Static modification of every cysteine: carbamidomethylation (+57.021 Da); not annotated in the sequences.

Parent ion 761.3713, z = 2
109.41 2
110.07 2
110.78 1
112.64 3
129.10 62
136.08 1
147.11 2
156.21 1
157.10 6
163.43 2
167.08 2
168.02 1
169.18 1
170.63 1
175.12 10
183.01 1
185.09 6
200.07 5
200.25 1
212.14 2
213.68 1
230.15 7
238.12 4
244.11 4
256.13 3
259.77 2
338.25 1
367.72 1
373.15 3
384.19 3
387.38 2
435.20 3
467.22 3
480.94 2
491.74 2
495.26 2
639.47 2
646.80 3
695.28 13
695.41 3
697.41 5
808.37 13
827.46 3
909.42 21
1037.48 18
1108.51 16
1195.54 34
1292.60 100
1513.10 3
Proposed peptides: {"TKPSAQTIMEMER": "99%"}
Elemental formula: C62H108N18O22S2
Mass error: -3.1 ppm
Cleavages seen: 9 of 12
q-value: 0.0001
Source protein: Putative titin (G4V6G9)
Protein positions: 702-714
Observed mass: 1520.728 Da
Peak annotations: 175.12 is y1, 435.20 is y3, 695.28 is y5, 808.37 is y6, 909.42 is y7, 1037.48 is y8, 1108.51 is y9, 1195.54 is y10, 1292.60 is y11, 646.80 is y11^2+, 230.15 is b2, 827.46 is b8, 212.14 is b2-H2O, 157.10 is int. PS-CO, 167.08 is int. PS-H2O, 185.09 is int. PS, 238.12 is int. PSA-H2O, 256.13 is int. PSA, 384.19 is int. PSAQ

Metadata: The sample originates from Schistosoma mansoni. Experimental condition: material: esophageal fragment; time: adult, 45 days after mouse infection. Enzymatic digestion was performed using trypsin.